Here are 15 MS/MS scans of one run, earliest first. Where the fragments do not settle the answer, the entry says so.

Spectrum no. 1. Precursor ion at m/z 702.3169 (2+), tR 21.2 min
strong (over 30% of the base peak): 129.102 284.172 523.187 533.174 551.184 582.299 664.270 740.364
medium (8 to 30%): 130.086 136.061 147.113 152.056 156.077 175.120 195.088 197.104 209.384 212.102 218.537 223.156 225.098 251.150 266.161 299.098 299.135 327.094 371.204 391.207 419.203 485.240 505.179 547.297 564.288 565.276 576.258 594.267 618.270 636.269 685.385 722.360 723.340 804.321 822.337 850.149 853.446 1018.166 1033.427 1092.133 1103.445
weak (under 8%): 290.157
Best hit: D[-18.0106]DGGSHIGTPNSHK (uncertain); DD[-18.0106]GGSHIGTPNSHK (uncertain)
Positional isomers that this scan does not fully resolve.
Fragment ions (first sequence): 551.184 b6, 740.364 y7, 129.102 y1-H2O, 523.187 a6, 582.299 y5, 533.174 b6-H2O, 284.172 y2, 664.270 b7, 822.337 b9, 266.161 y2-H2O, 636.269 a7, 722.360 y7-H2O, 853.446 y8, 225.098 int(SH), 223.156 int(HI-CO), 371.204 y3, 564.288 y5-H2O, 565.276 y5-NH3, 147.113 y1, 130.086 y1-NH3, 485.240 y4, 804.321 b9-H2O, 251.150 int(HI), 299.098 a4, 1033.427 b11, 299.135 int(PNS), 197.104 int(SH-CO), 723.340 y7-NH3, 212.102 int(PN), 327.094 b4, 1103.445 b12-NH3

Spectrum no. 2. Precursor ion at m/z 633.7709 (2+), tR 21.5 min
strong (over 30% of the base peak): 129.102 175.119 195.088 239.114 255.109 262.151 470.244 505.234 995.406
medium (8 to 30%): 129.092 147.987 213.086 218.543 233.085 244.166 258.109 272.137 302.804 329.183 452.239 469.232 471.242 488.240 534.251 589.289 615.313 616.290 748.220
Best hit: DRPDYDGGESR (probable)
Stretches of unproven order: D1-R2, P3-D6, G7-E9
Fragment ions: 262.151 y2, 175.119 y1, 505.234 y5, 255.109 b2-NH3, 995.406 y9, 272.137 b2

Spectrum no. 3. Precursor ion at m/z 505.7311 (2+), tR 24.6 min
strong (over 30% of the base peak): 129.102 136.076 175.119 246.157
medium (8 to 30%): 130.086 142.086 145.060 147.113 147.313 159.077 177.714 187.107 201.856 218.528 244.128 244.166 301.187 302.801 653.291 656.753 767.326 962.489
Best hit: SGVNYEDAR (secure)
Stretches of unproven order: S1-G2, Y5-D7
Fragment ions: 246.157 y2, 175.119 y1, 136.076 Imm-Y, 767.326 y6, 244.128 b3, 145.060 b2, 653.291 y5

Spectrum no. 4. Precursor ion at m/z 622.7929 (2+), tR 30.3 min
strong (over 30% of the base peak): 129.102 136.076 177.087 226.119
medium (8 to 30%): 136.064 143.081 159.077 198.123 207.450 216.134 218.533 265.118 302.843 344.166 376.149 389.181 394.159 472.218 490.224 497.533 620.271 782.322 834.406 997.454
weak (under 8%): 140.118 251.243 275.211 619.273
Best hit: SKPQYTEYAAS (probable)
Specificity: one end was not made by the enzyme; Stretches of unproven order: S1-K2, P3-E7, A10-S11
Fragment ions: 136.076 Imm-Y, 226.119 int(PQ), 177.087 y2, 389.181 int(PQY), 834.406 b7, 490.224 b8-H2O 2+, 159.077 y2-H2O, 394.159 int(YTE), 198.123 b2-H2O, 216.134 b2, 997.454 b8, 143.081 int(AA), 265.118 int(YT), 376.149 int(YTE-H2O), 619.273 int(PQYTE)

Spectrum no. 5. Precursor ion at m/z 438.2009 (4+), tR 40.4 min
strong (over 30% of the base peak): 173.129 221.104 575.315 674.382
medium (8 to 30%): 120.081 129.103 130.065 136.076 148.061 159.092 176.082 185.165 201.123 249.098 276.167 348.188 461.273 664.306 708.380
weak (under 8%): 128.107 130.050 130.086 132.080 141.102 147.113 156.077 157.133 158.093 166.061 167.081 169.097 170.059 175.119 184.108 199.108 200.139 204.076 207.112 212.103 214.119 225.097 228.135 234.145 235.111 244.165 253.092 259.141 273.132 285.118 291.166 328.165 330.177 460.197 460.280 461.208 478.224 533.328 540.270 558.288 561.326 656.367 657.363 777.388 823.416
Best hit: no reliable match

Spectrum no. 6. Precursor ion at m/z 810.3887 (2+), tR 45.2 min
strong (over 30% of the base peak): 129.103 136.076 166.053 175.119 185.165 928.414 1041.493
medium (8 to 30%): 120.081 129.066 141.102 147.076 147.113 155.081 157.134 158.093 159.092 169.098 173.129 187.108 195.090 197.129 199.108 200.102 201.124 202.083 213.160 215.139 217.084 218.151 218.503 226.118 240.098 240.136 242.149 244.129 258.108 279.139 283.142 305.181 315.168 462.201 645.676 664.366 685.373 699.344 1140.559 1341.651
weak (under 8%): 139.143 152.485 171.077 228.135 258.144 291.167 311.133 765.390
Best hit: ALRENDNDIVNSIM[+15.9949] (probable)
Specificity: one end was not made by the enzyme; Stretches of unproven order: A1-D6, N7-D8, N11-S12
Fragment ions: 928.414 b8, 166.053 y1, 1041.493 b9, 279.139 y2, 1140.559 b10, 215.139 y2-CH4SO, 699.344 b6, 157.134 a2, 1341.651 b12, 315.168 int(NSI), 462.201 y4-H2O

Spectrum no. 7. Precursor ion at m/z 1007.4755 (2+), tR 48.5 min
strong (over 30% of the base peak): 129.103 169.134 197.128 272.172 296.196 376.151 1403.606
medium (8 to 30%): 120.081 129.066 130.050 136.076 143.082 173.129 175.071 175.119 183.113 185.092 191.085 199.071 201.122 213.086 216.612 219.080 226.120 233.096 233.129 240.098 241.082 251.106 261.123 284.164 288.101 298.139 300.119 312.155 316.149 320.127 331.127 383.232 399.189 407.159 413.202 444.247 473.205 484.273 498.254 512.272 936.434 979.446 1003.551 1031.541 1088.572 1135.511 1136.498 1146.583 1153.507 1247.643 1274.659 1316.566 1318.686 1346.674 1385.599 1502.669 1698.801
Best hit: ISDPVVSYRETVGGESSMT (secure)
Specificity: one end was not made by the enzyme; Stretches of unproven order: I1-S2, R9-E10, G13-S17, M18-T19
Fragment ions: 1403.606 y13, 296.196 int(PVV), 1502.669 y14, 251.106 y2, 136.076 Imm-Y, 298.139 b3-H2O, 312.155 int(DPV), 316.149 b3, 512.272 b5, 233.096 y2-H2O, 173.129 a2, 399.189 int(SDPV), 1346.674 b12, 320.127 y3-H2O, 1146.583 b10, 300.119 int(SDP), 1698.801 y16, 1153.507 y11, 201.122 b2, 1385.599 y13-H2O, 183.113 b2-H2O, 413.202 b4, 331.127 int(GGES), 484.273 a5, 407.159 y4-H2O, 1247.643 b11, 1316.566 y12, 1135.511 y11-H2O, 1136.498 y11-NH3

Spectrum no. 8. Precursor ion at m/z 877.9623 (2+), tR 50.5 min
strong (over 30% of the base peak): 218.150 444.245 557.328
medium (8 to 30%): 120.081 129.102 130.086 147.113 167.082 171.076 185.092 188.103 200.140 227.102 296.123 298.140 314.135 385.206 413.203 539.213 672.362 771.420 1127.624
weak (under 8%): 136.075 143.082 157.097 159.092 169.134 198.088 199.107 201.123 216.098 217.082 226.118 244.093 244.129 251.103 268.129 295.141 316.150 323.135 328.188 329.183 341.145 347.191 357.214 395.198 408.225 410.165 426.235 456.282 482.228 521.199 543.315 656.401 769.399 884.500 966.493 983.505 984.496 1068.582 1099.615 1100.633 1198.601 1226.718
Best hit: [+27.9949]-NTPSEVSKIVDIPEAK (probable)
Stretches of unproven order: N1-T2, S4-V6, S7-K8
Fragment ions: 444.245 y4, 218.150 y2, 557.328 y5, 314.135 int(PSE), 296.123 int(PSE-H2O), 129.102 y1-H2O, 227.102 int(PE), 413.203 int(PSEV), 298.140 int(PEA), 771.420 y7, 147.113 y1, 185.092 int(PS), 672.362 y6, 167.082 int(PS-H2O), 539.213 b5-H2O, 200.140 y2-H2O, 130.086 y1-NH3, 884.500 y8, 199.107 int(TP), 984.496 b9, 316.150 int(SEV), 216.098 a2, 1198.601 b11, 201.123 y2-NH3, 347.191 y3, 329.183 y3-H2O, 1099.615 y10, 328.188 int(IVD), 323.135 b3-H2O, 157.097 int(PS-CO), 244.093 b2, 456.282 int(KIVD), 410.165 b4-H2O, 341.145 b3, 769.399 b14 2+, 426.235 y4-H2O, 966.493 b9-H2O, 217.082 int(SE)

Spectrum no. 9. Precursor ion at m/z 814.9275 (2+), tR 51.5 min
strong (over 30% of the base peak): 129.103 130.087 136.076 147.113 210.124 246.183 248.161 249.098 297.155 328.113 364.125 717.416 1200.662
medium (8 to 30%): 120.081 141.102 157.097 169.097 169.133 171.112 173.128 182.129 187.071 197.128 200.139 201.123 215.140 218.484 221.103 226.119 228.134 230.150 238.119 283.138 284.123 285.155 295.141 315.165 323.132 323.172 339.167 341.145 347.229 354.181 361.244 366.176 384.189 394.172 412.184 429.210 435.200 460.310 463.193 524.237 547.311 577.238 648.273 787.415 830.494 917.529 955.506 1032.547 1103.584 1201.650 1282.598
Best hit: [+27.9949]-KASNPADSLGLGELTK (favoured); K[+27.9949]ASNPADSLGLGELTK (outside chance)
Positional isomers that this scan does not fully resolve.
Fragment ions (first sequence): 129.103 a1, 147.113 y1, 130.087 y1-NH3, 1200.662 y12, 717.416 y7, 210.124 b2-H2O, 248.161 y2, 297.155 b3-H2O, 547.311 y5, 412.184 b4-NH3, 228.134 b2, 315.165 b3, 284.123 int(PAD), 197.128 int(LT-H2O), 200.139 a2, 361.244 y3, 173.128 int(SL-CO), 283.138 int(NPA), 917.529 y9, 830.494 y8, 429.210 b4, 215.140 int(LT), 201.123 int(SL), 1032.547 y10, 141.102 int(PA-CO), 157.097 b1, 169.097 int(PA), 230.150 y2-H2O, 187.071 int(AD), 1103.584 y11, 171.112 int(LG)

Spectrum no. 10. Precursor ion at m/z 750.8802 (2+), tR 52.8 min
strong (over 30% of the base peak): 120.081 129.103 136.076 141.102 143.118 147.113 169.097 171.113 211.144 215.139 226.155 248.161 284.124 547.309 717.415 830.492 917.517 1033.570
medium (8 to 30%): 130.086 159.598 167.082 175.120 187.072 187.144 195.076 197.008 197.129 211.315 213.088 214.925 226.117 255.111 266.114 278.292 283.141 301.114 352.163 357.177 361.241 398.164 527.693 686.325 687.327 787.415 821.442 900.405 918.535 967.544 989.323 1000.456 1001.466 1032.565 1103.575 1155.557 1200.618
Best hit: [+27.9949]-ASNPADSLGLGELTK (favoured); AS[+27.9949]NPADSLGLGELTK (outside chance)
Positional isomers that this scan does not fully resolve.
Fragment ions (first sequence): 129.103 y1-H2O, 717.415 y7, 284.124 int(PAD), 547.309 y5, 147.113 y1, 917.517 y9, 248.161 y2, 830.492 y8, 130.086 y1-NH3, 1103.575 y11, 187.072 b2, 1032.565 y10, 361.241 y3, 398.164 b4, 357.177 int(GLGE), 283.141 int(NPA), 301.114 b3

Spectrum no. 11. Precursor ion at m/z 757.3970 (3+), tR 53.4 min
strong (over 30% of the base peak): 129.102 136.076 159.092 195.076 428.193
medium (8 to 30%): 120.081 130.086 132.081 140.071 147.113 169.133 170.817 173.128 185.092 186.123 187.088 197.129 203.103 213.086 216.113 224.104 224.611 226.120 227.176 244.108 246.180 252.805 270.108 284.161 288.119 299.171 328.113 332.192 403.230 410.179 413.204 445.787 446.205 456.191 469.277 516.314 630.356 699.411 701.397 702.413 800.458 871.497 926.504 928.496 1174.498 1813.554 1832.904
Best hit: ETGWPVSGKTENLAVANLANAK (probable)
Specificity: one end was not made by the enzyme; Stretches of unproven order: E1-G3, W4-L13, N20-A21
Fragment ions: 159.092 Imm-W, 129.102 y1-H2O, 701.397 y7, 403.230 y4, 871.497 y9, 332.192 y3, 469.277 int(PVSGK), 288.119 b3, 213.086 b2-H2O, 270.108 b3-H2O, 147.113 y1, 800.458 y8, 630.356 y6, 130.086 y1-NH3, 299.171 int(NLA), 516.314 y5, 456.191 b4-H2O, 284.161 int(PVS), 203.103 a2

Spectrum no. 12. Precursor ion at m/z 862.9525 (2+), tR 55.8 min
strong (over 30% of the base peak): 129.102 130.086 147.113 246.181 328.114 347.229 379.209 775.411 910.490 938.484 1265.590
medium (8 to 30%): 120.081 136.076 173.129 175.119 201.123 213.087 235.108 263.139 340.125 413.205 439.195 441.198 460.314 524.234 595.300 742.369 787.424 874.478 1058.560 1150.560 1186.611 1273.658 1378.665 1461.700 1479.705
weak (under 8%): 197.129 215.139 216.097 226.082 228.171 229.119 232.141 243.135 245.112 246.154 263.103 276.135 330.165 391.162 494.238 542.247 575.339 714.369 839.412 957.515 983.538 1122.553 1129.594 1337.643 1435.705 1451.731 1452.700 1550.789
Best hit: GN[-17.0265]ANVRFPVPDDITVK (uncertain); GNAN[-17.0265]VRFPVPDDITVK (outside chance)
Positional isomers that this scan does not fully resolve.
Fragment ions (first sequence): 938.484 b9, 1265.590 b12, 328.114 int(PDD), 147.113 y1, 910.490 a9, 130.086 y1-NH3, 129.102 y1-H2O, 246.181 y2, 347.229 y3, 524.234 int(PVPDD), 120.081 Imm-F, 1150.560 b11, 595.300 b6, 787.424 y7, 173.129 int(TV-CO), 460.314 y4, 742.369 b7, 340.125 b4, 201.123 int(TV), 439.195 b5, 1461.700 b14-H2O, 1479.705 b14, 213.087 int(PD), 1378.665 b13, 441.198 int(PDDI), 226.082 b3, 575.339 y5, 197.129 int(PV), 228.171 y2-H2O, 215.139 int(IT), 1451.731 a14, 839.412 b8, 714.369 a7, 542.247 int(PDDIT), 983.538 y9, 330.165 int(DIT), 229.119 int(DI)

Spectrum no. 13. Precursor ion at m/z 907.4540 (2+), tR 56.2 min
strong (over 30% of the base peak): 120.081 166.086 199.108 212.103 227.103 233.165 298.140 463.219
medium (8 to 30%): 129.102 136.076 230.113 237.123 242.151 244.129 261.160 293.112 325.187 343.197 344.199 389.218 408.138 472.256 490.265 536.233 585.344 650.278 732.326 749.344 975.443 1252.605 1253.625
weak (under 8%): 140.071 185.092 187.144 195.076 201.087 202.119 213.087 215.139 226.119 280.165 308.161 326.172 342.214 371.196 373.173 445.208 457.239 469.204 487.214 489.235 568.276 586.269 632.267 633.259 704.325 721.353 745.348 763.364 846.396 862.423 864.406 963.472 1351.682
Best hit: FIQTLYEDKNVPEAF (secure)
Specificity: one end was not made by the enzyme; Stretches of unproven order: F1-I2, L5-V11, P12-E13
Fragment ions: 120.081 Imm-F, 233.165 a2, 298.140 int(PEA), 463.219 y4, 166.086 y1, 472.256 b4-H2O, 261.160 b2, 389.218 b3, 325.187 int(IQT-H2O), 490.265 b4, 136.076 Imm-Y, 237.123 y2, 343.197 int(IQT), 585.344 b5-H2O, 408.138 int(YED), 536.233 int(YEDK), 308.161 int(VPE-H2O), 457.239 int(DKNV), 1351.682 b11, 445.208 y4-H2O, 326.172 int(VPE), 487.214 int(EDKN), 373.173 int(EDK), 342.214 int(KNV)

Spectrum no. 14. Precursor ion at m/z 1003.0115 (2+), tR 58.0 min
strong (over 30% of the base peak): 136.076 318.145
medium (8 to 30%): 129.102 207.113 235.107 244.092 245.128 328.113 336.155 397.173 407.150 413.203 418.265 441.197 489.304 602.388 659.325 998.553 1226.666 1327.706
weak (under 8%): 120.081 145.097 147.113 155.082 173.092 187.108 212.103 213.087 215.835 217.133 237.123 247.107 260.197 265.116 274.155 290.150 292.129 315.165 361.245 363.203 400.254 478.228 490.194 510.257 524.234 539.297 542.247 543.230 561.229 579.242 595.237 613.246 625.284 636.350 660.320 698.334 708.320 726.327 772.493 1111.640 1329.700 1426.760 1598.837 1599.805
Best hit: ATYAGDVTDID[-18.0106]EGILAGTLK (favoured); ATYAGDVTDIDE[-18.0106]GILAGTLK (outside chance)
Positional isomers that this scan does not fully resolve.
Fragment ions (first sequence): 136.076 Imm-Y, 318.145 b3-H2O, 489.304 y5, 602.388 y6, 418.265 y4, 1327.706 y13, 235.107 int(YA), 244.092 int(AGD), 336.155 b3, 1226.666 y12, 207.113 int(YA-CO), 129.102 y1-H2O, 998.553 y10, 397.173 int(ID[-18.0106]EG), 237.123 int(TY-CO), 260.197 y2, 147.113 y1, 400.254 y4-H2O, 265.116 int(TY), 1598.837 y16, 561.229 b6-H2O, 155.082 b2-H2O, 1111.640 y11, 772.493 y8, 173.092 b2, 247.107 int(TY-H2O), 292.129 int(YAG), 579.242 b6, 145.097 a2, 361.245 y3

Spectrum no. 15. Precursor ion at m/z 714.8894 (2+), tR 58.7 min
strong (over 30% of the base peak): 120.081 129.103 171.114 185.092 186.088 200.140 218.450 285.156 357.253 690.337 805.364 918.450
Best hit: VANLLLDEVTGER (probable)
Specificity: one end was not made by the enzyme; Stretches of unproven order: V1-A2, E8-R13
Fragment ions: 285.156 b3, 918.450 y8, 690.337 y6, 171.114 b2, 186.088 int(AN), 805.364 y7

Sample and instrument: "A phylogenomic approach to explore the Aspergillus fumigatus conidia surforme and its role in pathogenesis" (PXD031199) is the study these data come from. Conditions of this sample: material: conidial surface peptides (trypsin shaving); medium: potato dextrose agar. Proteolysis was carried out with trypsin. Data acquired on Q Exactive HF.